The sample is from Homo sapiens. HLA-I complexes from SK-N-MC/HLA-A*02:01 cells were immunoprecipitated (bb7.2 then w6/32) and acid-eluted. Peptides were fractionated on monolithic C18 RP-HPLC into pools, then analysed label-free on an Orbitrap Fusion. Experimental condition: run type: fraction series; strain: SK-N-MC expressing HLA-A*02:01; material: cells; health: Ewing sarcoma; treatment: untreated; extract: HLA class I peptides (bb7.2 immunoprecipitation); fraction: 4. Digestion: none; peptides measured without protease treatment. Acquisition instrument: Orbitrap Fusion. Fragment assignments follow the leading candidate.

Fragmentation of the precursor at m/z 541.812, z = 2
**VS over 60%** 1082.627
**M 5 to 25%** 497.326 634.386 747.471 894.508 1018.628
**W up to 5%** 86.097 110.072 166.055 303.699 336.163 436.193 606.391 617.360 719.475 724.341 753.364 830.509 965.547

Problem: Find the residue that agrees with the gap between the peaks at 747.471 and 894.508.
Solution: gap=147.037; residue=methionine (M) with oxidation; residue mass=147.035

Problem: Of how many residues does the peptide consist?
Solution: Residues: 9.

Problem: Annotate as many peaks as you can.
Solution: y3 +M[Oxidation]AV = 336.163 | b4 = 497.326 | b5 +H = 634.386 | b6 +I = 747.471 | b7 +M[Oxidation] = 894.508 | b8 +A = 965.547 | b5-NH3 = 617.360 | b7-CH4SO = 830.509 | a5 = 606.391 | a6 = 719.475 | prec = 1082.627 | L/I immonium = 86.097 | H immonium = 110.072

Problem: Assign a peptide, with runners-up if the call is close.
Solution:
* RLLNHIM[Oxidation]AV [secure, 99%]

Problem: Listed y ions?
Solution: y3.